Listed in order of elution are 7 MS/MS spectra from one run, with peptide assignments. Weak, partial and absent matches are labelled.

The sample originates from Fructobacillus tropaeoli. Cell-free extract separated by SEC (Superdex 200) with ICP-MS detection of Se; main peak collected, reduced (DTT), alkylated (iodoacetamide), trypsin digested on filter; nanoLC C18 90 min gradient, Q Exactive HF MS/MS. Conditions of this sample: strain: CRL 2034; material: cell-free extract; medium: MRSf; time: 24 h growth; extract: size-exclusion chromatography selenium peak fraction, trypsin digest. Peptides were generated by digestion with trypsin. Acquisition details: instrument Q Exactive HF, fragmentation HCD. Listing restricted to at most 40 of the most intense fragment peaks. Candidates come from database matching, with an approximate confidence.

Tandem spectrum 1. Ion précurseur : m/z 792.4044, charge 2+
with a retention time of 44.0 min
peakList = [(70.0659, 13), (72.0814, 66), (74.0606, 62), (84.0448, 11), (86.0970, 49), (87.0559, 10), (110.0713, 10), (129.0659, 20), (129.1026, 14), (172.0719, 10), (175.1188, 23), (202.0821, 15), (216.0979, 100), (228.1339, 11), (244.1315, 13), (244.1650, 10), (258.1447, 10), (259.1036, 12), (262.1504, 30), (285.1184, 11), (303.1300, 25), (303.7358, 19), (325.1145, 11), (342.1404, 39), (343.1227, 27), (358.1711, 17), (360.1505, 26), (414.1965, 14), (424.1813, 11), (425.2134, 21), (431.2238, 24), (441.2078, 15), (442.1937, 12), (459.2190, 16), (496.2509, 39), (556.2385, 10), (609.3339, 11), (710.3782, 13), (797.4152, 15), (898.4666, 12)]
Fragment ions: 175.1188 = y1 | 262.1504 = y2 | 425.2134 = y3 | 496.2509 = y4 | 609.3339 = y5 | 710.3782 = y6 | 797.4152 = y7 | 898.4666 = y8 | 216.0979 = b2 | 303.1300 = b3 | 360.1505 = b4 | 459.2190 = b5 | 285.1184 = b3-H2O | 342.1404 = b4-H2O | 343.1227 = b4-NH3 | 441.2078 = b5-H2O | 442.1937 = b5-NH3 | 556.2385 = b6-NH3 | 74.0606 = a1 | 431.2238 = a5 | 202.0821 = int. NS | 228.1339 = int. NL | 259.1036 = int. NSG | 358.1711 = int. NSGV | 72.0814 = V immonium | 86.0970 = L/I immonium | 87.0559 = N immonium
Likeliest peptide: TNSGVNLTSTIAYSR
P(correct): 99%
Elemental formula: C66H110N20O25; Order taken from the database: T1-N2, N6-L7

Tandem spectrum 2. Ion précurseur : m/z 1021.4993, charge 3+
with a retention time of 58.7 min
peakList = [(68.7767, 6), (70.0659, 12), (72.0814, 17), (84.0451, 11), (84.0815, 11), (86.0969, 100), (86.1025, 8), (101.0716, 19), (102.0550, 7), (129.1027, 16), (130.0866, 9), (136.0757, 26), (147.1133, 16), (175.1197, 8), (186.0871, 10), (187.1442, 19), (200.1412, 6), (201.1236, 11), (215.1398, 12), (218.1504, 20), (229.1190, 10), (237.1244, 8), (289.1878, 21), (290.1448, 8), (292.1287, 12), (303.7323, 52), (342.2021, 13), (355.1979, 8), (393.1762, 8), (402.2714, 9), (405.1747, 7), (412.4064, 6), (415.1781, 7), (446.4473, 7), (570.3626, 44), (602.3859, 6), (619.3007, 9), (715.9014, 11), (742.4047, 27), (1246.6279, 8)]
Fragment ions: 147.1133 = y1 | 218.1504 = y2 | 289.1878 = y3 | 402.2714 = y4 | 570.3626 = y6 | 742.4047 = y8 | 215.1398 = b2 | 129.1027 = y1-H2O | 130.0866 = y1-NH3 | 200.1412 = y2-H2O | 201.1236 = y2-NH3 | 355.1979 = b4-H2O | 187.1442 = a2 | 186.0871 = int. GQ | 229.1190 = int. ID | 292.1287 = int. YQ | 342.2021 = int. IDL | 393.1762 = int. QTY | 70.0659 = P immonium | 72.0814 = V immonium | 84.0451 = E-H2O immonium | 84.0815 = K-NH3 immonium | 86.0969 = L/I immonium | 101.0716 = Q immonium | 102.0550 = E immonium | 136.0757 = Y immonium
Likeliest peptide: TLTGLEDASN[Deamidated]GEIDLNGQTYQVGDPALAAK
P(correct): 30%
Could also be: TLTGLEDASNGEIDLN[Deamidated]GQTYQVGDPALAAK (25%); anything else (45%)

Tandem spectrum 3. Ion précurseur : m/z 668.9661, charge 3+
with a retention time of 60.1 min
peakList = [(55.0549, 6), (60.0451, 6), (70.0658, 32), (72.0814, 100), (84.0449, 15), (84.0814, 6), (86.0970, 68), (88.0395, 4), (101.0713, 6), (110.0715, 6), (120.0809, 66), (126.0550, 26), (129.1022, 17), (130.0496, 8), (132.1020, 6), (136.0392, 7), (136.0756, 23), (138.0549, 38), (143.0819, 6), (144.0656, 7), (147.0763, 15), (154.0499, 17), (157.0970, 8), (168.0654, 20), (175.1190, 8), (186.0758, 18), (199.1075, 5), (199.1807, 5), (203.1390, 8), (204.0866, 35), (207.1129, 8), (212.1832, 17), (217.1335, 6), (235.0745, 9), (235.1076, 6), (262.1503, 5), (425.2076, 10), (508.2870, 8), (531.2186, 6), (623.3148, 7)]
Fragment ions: 175.1190 = y1 | 262.1503 = y2 | 508.2870 = y4 | 623.3148 = y5 | 425.2076 = y7++ | 235.0745 = b2 | 60.0451 = a1 | 531.2186 = int. PFGND | 70.0658 = P immonium | 72.0814 = V immonium | 84.0449 = E-H2O immonium | 88.0395 = D immonium | 120.0809 = F immonium
Likeliest peptide: SM[Oxidation]PFGNDGVFSPEDFVSR at M+1
P(correct): 70%
Could also be: anything else (30%)

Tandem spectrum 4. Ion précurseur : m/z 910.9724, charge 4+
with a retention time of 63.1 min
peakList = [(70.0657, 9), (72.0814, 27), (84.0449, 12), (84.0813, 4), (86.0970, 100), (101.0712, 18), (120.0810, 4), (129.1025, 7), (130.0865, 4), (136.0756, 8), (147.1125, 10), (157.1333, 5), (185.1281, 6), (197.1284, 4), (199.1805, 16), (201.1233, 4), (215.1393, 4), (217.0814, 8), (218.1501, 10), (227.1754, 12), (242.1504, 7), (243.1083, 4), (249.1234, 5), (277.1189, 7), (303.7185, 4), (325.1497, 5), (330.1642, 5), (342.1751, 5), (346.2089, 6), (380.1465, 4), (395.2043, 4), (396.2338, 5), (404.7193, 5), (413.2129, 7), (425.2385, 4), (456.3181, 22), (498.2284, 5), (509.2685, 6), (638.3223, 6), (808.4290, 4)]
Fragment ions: 147.1125 = y1 | 218.1501 = y2 | 346.2089 = y3 | 509.2685 = y4 | 243.1083 = b2 | 342.1751 = b3 | 413.2129 = b4 | 638.3223 = b7 | 808.4290 = b9 | 129.1025 = y1-H2O | 130.0865 = y1-NH3 | 201.1233 = y2-NH3 | 325.1497 = b3-NH3 | 395.2043 = b4-H2O | 101.0712 = a1 | 157.1333 = int. AI-CO | 185.1281 = int. AI | 197.1284 = int. IT-H2O | 215.1393 = int. IT | 242.1504 = int. IQ | 330.1642 = int. TLD | 498.2284 = int. PSQGQ | 70.0657 = P immonium | 72.0814 = V immonium | 84.0449 = Q-NH3 immonium | 84.0813 = K-NH3 immonium | 86.0970 = L/I immonium | 136.0756 = Y immonium
Likeliest peptide: QNVAPAGVAIQPSQGQITLDLSQLTQDGQTAYQAK at M+1
P(correct): 85%
Could also be: anything else (15%)
Elemental formula: C156H255N45O55; Order taken from the database: Q1-N2, P5-G7, V8-A9, I10-A31

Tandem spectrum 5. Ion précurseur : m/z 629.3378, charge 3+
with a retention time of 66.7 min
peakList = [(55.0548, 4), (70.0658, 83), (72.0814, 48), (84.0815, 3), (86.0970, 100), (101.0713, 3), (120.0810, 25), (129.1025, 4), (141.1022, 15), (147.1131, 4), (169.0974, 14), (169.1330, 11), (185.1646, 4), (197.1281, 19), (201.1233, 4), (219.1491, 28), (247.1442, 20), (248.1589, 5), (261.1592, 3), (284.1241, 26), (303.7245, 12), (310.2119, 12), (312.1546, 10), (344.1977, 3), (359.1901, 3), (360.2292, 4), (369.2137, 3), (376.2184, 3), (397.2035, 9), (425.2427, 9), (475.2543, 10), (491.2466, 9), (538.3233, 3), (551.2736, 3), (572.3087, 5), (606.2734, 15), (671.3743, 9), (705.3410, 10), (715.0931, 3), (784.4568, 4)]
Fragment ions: 147.1131 = y1 | 248.1589 = y2 | 376.2184 = y3 | 491.2466 = y4 | 606.2734 = y5 | 705.3410 = y6 | 551.2736 = y10++ | 247.1442 = b2 | 360.2292 = b3 | 475.2543 = b4 | 572.3087 = b5 | 671.3743 = b6 | 784.4568 = b7 | 129.1025 = y1-H2O | 359.1901 = y3-NH3 | 219.1491 = a2 | 141.1022 = int. PA-CO | 169.0974 = int. PA | 169.1330 = int. PV-CO | 197.1281 = int. PV | 284.1241 = int. PAN[Deamidated] | 310.2119 = int. PVL | 312.1546 = int. DPV | 425.2427 = int. VIDP | 70.0658 = P immonium | 72.0814 = V immonium | 84.0815 = K-NH3 immonium | 86.0970 = L/I immonium | 101.0713 = Q immonium | 120.0810 = F immonium
Likeliest peptide: FVIDPVLPAN[Deamidated]LVDDQTK at M+1
P(correct): 90%
Elemental formula: C86H137N19O28; Order taken from the database: F1-V2, P8-L11

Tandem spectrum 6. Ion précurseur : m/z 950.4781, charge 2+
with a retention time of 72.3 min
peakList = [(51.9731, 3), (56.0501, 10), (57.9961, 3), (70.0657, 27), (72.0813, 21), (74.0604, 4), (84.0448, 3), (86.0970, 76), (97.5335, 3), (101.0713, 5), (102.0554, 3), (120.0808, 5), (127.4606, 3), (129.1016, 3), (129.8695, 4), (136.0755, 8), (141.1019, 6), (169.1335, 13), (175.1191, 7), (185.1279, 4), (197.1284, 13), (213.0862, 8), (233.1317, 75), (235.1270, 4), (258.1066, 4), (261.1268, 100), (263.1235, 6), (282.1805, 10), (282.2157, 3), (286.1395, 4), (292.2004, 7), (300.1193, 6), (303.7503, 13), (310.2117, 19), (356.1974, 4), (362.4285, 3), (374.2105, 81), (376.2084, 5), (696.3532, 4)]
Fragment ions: no ion series assigned
Likeliest peptide: no peptide assigned

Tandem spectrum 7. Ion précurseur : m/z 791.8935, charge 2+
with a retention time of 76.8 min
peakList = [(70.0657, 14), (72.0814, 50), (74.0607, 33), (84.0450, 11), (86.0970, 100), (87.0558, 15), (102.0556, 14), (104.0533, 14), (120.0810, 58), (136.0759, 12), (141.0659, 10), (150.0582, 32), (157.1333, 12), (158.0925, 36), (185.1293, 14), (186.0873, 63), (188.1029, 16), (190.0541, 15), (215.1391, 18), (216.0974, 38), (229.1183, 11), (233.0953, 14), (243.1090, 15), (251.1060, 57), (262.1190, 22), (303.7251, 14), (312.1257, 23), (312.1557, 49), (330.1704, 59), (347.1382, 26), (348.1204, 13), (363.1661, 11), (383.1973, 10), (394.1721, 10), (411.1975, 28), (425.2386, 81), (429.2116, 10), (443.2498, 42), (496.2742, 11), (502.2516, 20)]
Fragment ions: 150.0582 = y1 | 251.1060 = y2 | 186.0873 = b2 | 243.1090 = b3 | 429.2116 = b5 | 233.0953 = y2-H2O | 347.1382 = y3-H2O | 348.1204 = y3-NH3 | 411.1975 = b5-H2O | 87.0558 = a1 | 158.0925 = a2 | 188.1029 = int. NT-CO | 215.1391 = int. TL | 216.0974 = int. NT | 229.1183 = int. LD | 262.1190 = int. FN | 363.1661 = int. FNT | 443.2498 = int. LDTL | 72.0814 = V immonium | 74.0607 = T immonium | 86.0970 = L/I immonium | 104.0533 = M immonium | 120.0810 = F immonium
Likeliest peptide: NAGSVVTLDTLFNTM
P(correct): 75%
Could also be: anything else (25%)